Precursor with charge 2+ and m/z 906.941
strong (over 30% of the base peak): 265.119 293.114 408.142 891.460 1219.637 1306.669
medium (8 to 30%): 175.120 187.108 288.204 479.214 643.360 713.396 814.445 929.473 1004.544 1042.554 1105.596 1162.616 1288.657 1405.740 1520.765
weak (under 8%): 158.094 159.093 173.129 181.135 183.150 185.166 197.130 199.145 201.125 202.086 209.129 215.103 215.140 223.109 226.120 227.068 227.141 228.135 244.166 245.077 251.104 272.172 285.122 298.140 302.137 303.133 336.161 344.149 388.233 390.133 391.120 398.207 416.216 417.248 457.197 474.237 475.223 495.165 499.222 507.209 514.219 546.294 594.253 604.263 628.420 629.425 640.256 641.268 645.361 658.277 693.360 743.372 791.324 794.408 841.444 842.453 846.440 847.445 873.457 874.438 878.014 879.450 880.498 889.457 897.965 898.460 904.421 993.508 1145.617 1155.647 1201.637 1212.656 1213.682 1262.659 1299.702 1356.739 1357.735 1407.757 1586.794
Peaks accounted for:
175.12,y1+ +R
288.20,y2+ +L
417.25,y3+ +E
546.29,y4+ +E
693.36,y5+ +F
794.41,y6+ +T
891.46,y7+ +P
1004.54,y8+ +L
1105.60,y9+ +T
1162.62,y10+ +G
1219.64,y11+ +G
1306.67,y12+ +S
1405.74,y13+ +V
1520.77,y14+ +D
293.11,b2+ +YE
408.14,b3+ +D
507.21,b4+ +V
158.09,y1-NH3+
873.46,y7-H2O+
874.44,y7-NH3+
1201.64,y11-H2O+
1288.66,y12-H2O+
390.13,b3-H2O+
791.32,b8-H2O+
265.12,a2+
479.21,a4+
187.11,int(VS)
197.13,int(TL-H2O)
215.10,int(DV)
215.14,int(TL)
227.07,int(ED-H2O)
245.08,int(ED)
302.14,int(DVS)
303.13,int(SGGT)
344.15,int(EDV)
475.22,int(PTFE)
604.26,int(PTFEE)
Putative peptide: YEDVSGGTLPTFEELR
Probability: 99%
Modifications: none
Matched intensity: 72%

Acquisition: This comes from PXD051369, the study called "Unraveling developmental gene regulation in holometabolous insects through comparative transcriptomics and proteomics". Sample from Bombyx mori. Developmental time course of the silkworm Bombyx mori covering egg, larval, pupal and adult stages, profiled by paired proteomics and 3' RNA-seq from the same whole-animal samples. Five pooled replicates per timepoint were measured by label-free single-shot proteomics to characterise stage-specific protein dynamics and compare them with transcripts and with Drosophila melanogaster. Experimental condition: material: whole animal; time: pupa, day 3 post-pupation; stage: pupa. The sample was digested using trypsin. Peptides were fragmented with HCD and the spectra were recorded on Orbitrap Exploris 480.